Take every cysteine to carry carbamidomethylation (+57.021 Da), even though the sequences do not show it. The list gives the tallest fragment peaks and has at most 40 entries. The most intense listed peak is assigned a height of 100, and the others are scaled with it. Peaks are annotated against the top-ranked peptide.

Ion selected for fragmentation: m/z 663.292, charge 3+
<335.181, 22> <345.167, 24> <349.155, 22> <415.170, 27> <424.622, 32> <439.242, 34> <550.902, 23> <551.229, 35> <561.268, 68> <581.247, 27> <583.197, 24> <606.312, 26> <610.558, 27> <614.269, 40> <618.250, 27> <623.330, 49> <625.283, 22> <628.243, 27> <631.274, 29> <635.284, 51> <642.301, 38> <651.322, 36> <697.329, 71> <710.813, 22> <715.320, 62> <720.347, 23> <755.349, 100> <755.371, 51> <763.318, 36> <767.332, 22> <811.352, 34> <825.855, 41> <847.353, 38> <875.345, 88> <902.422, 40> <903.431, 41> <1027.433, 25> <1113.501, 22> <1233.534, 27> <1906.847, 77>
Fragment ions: y(5) at 561.268 | y(7) +GH at 755.349 | y(8) +F at 902.422 | y(10) +PN at 1113.501 | b(4) at 614.269 | b(5) +T at 715.320 | b(6) +C at 875.345 | b(9) +PNF at 1233.534 | y(14)-H2O++ at 825.855 | b(5)-CH4SO at 651.322 | b(5)-H2O++ at 349.155 | b(6)-CH4SO at 811.352 | a(3) at 439.242 | a(6) at 847.353 | internal-GGHY at 415.170 | y(8) M+1 at 903.431
Ranked matches:
  RYFM[+15.9949]TCPNFGHGGHYK - highly likely
Mods: oxidation on M4
Formula: C89H122N26O23S2
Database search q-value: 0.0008
Protein match: Hemopexin (hpxb, A0A8D0ARE1)

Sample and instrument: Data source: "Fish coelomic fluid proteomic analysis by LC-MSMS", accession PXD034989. Digestion was done with trypsin. Instrument used: timsTOF Pro.